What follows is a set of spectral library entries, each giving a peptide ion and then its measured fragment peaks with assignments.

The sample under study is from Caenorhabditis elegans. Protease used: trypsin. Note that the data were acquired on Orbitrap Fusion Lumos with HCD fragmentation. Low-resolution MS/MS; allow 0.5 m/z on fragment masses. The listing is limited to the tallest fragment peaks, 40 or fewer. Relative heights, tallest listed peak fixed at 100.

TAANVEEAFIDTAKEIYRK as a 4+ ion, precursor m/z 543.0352
233.19 12
241.11 10
244.08 8 b3
358.30 27 b4 or b7 2+
412.76 11
429.29 13 a5
440.29 20 b5-NH3
457.34 29 b5
462.07 16 y11 3+
466.23 11 y3
504.83 21 y8 2+
525.31 14
562.30 40 y9 2+
563.07 34
568.26 9 b6-H2O
569.25 15 b6-NH3
579.47 8 y4
586.19 11 b6
603.24 13
619.11 71 y10 2+
620.03 10
628.73 13
664.00 8
692.64 100 y11 2+
693.61 10
698.24 10 b7-NH3
708.45 11 y5
715.34 11 b7
719.48 11
728.15 74 y12 2+
729.13 22
783.53 18 y13-H2O 2+
784.42 11
792.82 90 y13 2+
836.51 9 y6
839.28 9
848.28 21
857.22 42 y14 2+
907.26 20
1123.61 12 y9
Conf.: 0.99

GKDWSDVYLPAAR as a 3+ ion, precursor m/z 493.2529
207.68 26 y4 2+
229.14 3 y2-NH3
240.07 3
246.20 4 y2
249.21 4
274.10 3
300.10 3
301.25 3
302.19 3
317.21 7 y3
318.20 2
380.81 5
397.26 5 y4-NH3
414.28 100 y4
415.31 11 y4 isotope
457.18 3
475.24 4
487.30 4
488.33 4
504.33 4
527.43 13 y5
528.41 2 y5 isotope
538.79 10
600.34 4
601.44 5
603.02 4
616.40 3
689.38 10 b6
690.45 14 y6
691.33 3 y6 isotope
730.42 6
760.30 2
770.29 3
788.37 14 b7
789.40 5
800.40 4
801.53 12
933.39 4 b8-H2O
951.33 13 b8
952.43 5 b8 isotope
Conf.: 0.99

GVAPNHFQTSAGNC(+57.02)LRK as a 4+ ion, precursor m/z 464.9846
257.08 31
292.49 22
312.95 40
349.16 44
354.23 35
374.28 28 y6 2+
376.30 34
380.33 29
389.78 26
398.12 36
404.04 25
408.51 33
409.94 72 y7 2+
416.24 31 y3
433.45 32
444.84 25
453.50 57 y8 2+
473.86 29 y12 3+
504.02 41 y9 2+
511.72 37
515.12 31
531.37 25
538.61 84
544.06 85 y14 3+
544.73 57
559.49 22
562.88 41
568.09 87 y10 2+
576.28 49 y4 or b6
624.20 23
641.38 32 y11 2+ or b13 2+
690.50 56 y5
709.92 44 y12 2+
730.47 27
747.43 100 y6
748.44 33 y6 isotope
818.41 62 y7
819.43 28 y7 isotope
905.46 49 y8
1006.41 26 y9
Conf.: 0.99

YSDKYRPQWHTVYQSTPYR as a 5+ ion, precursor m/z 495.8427
218.34 17 y3 2+
338.23 11 y2
435.30 100 y3
436.38 22 y3 isotope
445.49 7
473.08 6
473.87 7
481.63 9
482.54 18
485.37 10
488.54 31 b11 3+
489.29 8
491.00 15
506.56 11
507.21 7 y8 2+
512.22 18
515.54 19
521.62 23
566.39 13
570.10 6
575.95 24 b13 3+
581.75 22
587.42 6
612.66 8
618.67 12
636.10 9
641.48 14
642.09 9
647.58 7 b15 3+
681.66 13 b10 2+
709.77 6
723.08 15 b11-H2O 2+
724.10 7
731.79 12 b11 2+
732.58 11
759.67 7
767.38 6
772.85 25
781.71 45 b12 2+
863.15 20 b13 2+
Conf.: 0.99